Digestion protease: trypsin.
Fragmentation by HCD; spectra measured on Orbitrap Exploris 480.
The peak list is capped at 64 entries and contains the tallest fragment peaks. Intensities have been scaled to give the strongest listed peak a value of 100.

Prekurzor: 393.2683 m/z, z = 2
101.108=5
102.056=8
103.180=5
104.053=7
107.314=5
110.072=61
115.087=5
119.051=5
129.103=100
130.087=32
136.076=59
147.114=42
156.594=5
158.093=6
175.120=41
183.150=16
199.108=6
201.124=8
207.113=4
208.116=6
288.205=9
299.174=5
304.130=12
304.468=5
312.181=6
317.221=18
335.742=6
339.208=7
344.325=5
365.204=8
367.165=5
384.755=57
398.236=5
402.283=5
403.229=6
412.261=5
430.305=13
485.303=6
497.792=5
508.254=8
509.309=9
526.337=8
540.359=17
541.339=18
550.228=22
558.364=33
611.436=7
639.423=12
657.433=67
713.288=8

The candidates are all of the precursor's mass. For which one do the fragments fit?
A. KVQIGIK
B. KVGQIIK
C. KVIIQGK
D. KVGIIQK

(A)

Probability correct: 99%
Fragment ions: [(129.10, "y1-H2O"), (657.43, "y6"), (384.76, "precursor-NH3++"), (147.11, "y1"), (558.36, "y5"), (130.09, "y1-NH3"), (317.22, "y3"), (541.34, "y5-NH3"), (430.31, "y4"), (639.42, "b6"), (509.31, "b5-NH3"), (526.34, "b5"), (339.21, "b3-NH3"), (101.11, "a1"), (412.26, "internal-QIGI"), (299.17, "internal-QIG")]